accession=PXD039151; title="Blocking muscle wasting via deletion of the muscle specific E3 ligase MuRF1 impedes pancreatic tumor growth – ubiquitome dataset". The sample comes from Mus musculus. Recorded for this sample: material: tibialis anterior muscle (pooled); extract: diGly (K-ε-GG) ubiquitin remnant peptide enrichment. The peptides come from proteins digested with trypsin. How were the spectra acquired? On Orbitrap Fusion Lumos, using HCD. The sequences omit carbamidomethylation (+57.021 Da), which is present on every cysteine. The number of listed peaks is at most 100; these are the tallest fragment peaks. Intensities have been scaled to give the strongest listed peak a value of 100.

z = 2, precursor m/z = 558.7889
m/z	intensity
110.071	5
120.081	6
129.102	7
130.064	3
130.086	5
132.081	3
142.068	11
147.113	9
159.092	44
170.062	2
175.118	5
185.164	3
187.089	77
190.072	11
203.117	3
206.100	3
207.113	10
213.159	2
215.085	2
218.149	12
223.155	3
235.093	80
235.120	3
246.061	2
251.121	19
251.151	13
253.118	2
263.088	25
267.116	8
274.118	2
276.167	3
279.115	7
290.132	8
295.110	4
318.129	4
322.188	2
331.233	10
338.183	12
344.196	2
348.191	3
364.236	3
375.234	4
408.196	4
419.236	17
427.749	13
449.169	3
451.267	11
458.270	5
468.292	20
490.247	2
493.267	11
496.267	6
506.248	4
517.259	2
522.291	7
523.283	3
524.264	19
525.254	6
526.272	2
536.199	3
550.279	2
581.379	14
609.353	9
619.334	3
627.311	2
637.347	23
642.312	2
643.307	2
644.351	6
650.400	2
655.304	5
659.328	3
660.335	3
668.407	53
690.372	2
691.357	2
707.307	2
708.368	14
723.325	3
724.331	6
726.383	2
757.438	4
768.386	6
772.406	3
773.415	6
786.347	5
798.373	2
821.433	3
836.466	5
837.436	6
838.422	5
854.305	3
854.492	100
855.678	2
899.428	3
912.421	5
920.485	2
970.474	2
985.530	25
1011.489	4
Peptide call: MMWSLHIAK
Confidence: 99%
Mods: none | Share of listed intensity explained: 59% | Cleavages seen: 8 of 8 | Protein match: Nebulin (Neb, A0A571BF58) | Species: Mus musculus
Assignments:
147.11,y1
218.15,y2
331.23,y3
468.29,y4
581.38,y5
668.41,y6
854.49,y7
427.75,y7²⁺
985.53,y8
493.27,y8²⁺
263.09,b2
449.17,b3
536.20,b4
786.35,b6
899.43,b7
970.47,b8
129.10,y1-H2O
130.09,y1-NH3
451.27,y4-NH3
650.40,y6-H2O
836.47,y7-H2O
419.24,y7-NH3²⁺
235.09,a2
550.28,prec-NH3²⁺
223.16,int(LH-CO)
251.15,int(LH)
274.12,int(WS)
290.13,int(MW-CO)
318.13,int(MW)
322.19,int(HIA)
338.18,int(SLH)
364.24,int(LHI)
524.26,int(WSLH)
110.07,H immonium
159.09,W immonium